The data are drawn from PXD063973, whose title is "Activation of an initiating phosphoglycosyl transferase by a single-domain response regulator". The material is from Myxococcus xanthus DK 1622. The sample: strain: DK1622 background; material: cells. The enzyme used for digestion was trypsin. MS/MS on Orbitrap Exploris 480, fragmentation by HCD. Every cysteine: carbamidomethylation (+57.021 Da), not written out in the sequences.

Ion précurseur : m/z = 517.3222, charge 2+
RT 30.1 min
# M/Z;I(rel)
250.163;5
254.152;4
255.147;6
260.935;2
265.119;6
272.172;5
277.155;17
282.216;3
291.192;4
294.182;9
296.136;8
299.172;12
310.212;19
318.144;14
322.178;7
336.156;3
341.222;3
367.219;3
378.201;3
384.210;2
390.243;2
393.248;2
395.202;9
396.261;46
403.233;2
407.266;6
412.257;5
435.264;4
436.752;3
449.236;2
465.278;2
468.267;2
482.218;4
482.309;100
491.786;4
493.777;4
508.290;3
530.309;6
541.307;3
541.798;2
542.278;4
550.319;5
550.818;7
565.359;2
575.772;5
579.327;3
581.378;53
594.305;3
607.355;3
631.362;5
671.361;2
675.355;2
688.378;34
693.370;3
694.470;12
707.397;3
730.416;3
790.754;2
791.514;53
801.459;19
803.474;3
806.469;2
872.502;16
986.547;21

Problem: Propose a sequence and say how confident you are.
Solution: {"ELPIVPLPR": "confident, 99%"}

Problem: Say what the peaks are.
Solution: 482.31 y4; 791.51 y7; 581.38 y5; 396.26 y7^2; 310.21 int(PIV); 322.18 b3-18; 407.27 int(PIVP); 255.15 y2-17; 272.17 y2; 291.19 y5^2; 435.26 b4-18; 465.28 y4-17
Likely also present: ATYLLNALGTHVFK (3+), giving 294.18 y2; 336.16 b3; 393.25 y3; 449.24 b4; 530.31 y4; 688.38 y6; 801.46 y7; 872.50 y8; 986.55 y9